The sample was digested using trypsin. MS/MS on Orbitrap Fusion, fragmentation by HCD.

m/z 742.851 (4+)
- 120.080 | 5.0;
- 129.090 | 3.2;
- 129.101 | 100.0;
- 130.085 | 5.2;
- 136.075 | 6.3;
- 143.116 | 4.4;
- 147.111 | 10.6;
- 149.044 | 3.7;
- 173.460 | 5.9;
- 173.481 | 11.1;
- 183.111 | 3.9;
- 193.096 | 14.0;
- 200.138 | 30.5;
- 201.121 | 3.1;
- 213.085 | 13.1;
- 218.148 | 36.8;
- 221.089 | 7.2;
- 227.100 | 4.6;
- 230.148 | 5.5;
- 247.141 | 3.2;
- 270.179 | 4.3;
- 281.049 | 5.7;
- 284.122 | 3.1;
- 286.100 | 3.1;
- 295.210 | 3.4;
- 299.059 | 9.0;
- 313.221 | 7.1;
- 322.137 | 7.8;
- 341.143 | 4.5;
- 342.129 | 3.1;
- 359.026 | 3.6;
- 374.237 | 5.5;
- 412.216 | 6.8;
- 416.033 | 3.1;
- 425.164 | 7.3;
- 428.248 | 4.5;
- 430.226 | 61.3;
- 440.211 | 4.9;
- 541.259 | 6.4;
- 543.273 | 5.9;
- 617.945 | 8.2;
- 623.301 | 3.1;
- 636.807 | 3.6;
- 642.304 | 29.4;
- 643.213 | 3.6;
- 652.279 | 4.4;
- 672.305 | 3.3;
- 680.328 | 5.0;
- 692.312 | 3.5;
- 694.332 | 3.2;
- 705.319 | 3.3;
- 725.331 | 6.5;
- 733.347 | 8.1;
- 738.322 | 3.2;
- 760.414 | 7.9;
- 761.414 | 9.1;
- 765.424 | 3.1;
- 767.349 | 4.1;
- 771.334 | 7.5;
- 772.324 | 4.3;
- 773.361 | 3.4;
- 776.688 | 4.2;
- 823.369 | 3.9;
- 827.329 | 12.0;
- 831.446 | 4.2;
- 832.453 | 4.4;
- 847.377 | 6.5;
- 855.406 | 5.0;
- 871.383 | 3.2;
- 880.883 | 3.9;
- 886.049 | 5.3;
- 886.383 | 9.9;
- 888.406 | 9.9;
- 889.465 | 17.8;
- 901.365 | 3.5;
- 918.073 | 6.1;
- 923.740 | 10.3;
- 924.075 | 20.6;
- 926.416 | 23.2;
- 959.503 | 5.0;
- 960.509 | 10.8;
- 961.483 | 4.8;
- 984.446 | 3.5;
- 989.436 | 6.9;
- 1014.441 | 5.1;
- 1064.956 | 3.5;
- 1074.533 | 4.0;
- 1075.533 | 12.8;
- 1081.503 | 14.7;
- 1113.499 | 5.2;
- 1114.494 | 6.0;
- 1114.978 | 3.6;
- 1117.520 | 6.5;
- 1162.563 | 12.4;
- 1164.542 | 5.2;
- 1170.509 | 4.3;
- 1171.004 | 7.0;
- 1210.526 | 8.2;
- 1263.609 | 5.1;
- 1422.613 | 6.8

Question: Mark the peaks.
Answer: y1 147.111; y2 218.148; y4 430.226; y6 642.304; y8 855.406; y9 984.446; y10 1081.503; y10^2 541.259; y16^2 926.416; y16^3 617.945; y18^3 694.332; y23^3 886.049; y24^3 923.740; b2 200.138; b3 313.221; b4 428.248; b5 543.273; b6 672.305; b7 773.361; b9 989.436; b10 1117.520; b18^3 705.319; b19^2 1114.494; y1-H2O 129.101; y1-NH3 130.085; y2-NH3 201.121; y4-H2O 412.216; b2-NH3 183.111; b3-H2O 295.210; b15-H2O^2 871.383; int(PDA) 284.122; int(PEN) 341.143; int(PED) 342.129; int(PDPD) 425.164; int(PENV) 440.211; y23^3 13C 886.383; y24^3 13C 924.075

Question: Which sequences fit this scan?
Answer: AKIDDETDTKPEDWDKPENVPDPDAK
Reliability: 99%
Competing matches: none found